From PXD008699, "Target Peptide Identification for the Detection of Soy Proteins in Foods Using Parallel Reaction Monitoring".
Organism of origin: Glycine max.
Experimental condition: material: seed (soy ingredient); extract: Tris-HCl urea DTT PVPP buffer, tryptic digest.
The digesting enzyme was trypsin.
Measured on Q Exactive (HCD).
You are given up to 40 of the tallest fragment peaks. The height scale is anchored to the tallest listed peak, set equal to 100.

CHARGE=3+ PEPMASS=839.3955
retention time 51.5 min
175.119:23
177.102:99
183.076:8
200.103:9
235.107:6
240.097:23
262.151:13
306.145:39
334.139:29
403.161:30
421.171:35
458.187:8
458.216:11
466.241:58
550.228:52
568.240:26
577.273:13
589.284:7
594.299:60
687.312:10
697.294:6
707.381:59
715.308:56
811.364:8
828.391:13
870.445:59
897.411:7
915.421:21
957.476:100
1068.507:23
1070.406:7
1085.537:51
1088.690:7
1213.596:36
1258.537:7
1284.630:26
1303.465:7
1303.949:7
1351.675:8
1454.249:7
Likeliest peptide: [+57.0215]-FESFFLSSTEAQQSYLQGFSR
Confidence: favoured
Matched peaks:
175.119:23 y1
177.102:99 a1
183.076:8 n/a
200.103:9 internal AQ
235.107:6 internal SF
240.097:23 n/a
262.151:13 y2
306.145:39 a2
334.139:29 b2
403.161:30 b3-H2O
421.171:35 b3
458.187:8 n/a
458.216:11 n/a
466.241:58 y4
550.228:52 b4-H2O
568.240:26 b4
577.273:13 y5-NH3
589.284:7 n/a
594.299:60 y5
687.312:10 a5
697.294:6 b5-H2O
707.381:59 y6
715.308:56 b5
811.364:8 n/a
828.391:13 b6
870.445:59 y7
897.411:7 b7-H2O
915.421:21 b7
957.476:100 y8
1068.507:23 y9-NH3
1070.406:7 n/a
1085.537:51 y9
1088.690:7 n/a
1213.596:36 y10
1258.537:7 n/a
1284.630:26 y11
1303.465:7 n/a
1303.949:7 n/a
1351.675:8 n/a
1454.249:7 n/a